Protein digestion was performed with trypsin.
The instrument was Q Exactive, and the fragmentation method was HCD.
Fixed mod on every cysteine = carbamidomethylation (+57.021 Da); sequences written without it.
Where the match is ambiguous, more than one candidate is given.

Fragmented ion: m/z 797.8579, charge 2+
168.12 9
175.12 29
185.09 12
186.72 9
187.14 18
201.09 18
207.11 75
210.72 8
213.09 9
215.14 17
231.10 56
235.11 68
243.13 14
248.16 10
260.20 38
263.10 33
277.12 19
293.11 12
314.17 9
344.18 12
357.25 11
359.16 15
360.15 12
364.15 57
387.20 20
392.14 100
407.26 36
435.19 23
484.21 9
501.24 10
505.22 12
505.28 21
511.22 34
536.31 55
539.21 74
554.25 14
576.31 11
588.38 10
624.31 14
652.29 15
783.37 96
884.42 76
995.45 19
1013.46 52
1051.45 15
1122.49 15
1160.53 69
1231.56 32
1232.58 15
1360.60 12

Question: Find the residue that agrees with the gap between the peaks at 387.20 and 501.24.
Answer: A difference of 114.04 is observed; it matches asparagine (N), residue mass 114.04.

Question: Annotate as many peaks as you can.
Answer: 175.12 [y1] | 387.20 [y3] | 501.24 [y4] | 783.37 [y7] | 884.42 [y8] | 1013.46 [y9] | 1160.53 [y10] | 1231.56 [y11] | 1360.60 [y12] | 235.11 [b2] | 364.15 [b3] | 435.19 [b4] | 484.21 [y4-NH3] | 995.45 [y9-H2O] | 207.11 [a2] | 185.09 [int. PD-CO] | 201.09 [int. EA] | 213.09 [int. PD] | 231.10 [int. ET] | 277.12 [int. FE] | 293.11 [int. YE] | 511.22 [int. YEAF]

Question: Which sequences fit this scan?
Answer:
- AYEAFETPNANPDR [0.99]

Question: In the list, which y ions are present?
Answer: y1, y3, y4, y7, y8, y9, y10, y11 and y12.

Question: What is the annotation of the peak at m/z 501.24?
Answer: Identity of m/z 501.24: y4 - the last 4 residues (NPDR), charge 1+.

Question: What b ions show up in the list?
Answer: b2, b3 and b4.

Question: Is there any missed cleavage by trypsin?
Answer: Count: 0.